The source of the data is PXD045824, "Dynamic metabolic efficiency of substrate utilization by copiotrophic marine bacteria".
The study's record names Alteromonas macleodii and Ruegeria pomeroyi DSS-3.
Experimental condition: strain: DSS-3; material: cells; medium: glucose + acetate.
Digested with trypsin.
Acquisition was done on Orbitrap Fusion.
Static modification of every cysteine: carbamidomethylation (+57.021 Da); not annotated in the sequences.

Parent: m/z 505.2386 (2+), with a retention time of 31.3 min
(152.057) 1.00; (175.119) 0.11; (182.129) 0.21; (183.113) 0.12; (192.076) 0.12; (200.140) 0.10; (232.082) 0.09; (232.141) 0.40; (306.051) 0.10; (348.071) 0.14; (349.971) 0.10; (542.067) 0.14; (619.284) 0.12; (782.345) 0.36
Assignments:
y2	232.141
y7	782.345
y6	619.284
y1	175.119
a2	200.140
Best hit: QVYSNADGR [confident]
PTMs: none
Elemental formula: C41H64N14O16
Precursor mass error: +0.2 ppm
Matched intensity: 35%
Backbone bonds with an ion: 4 of 8
Source protein: Methionine--tRNA ligase (metG, Q5LTL1)
Stretches of unproven order: Q1-V2, S4-D7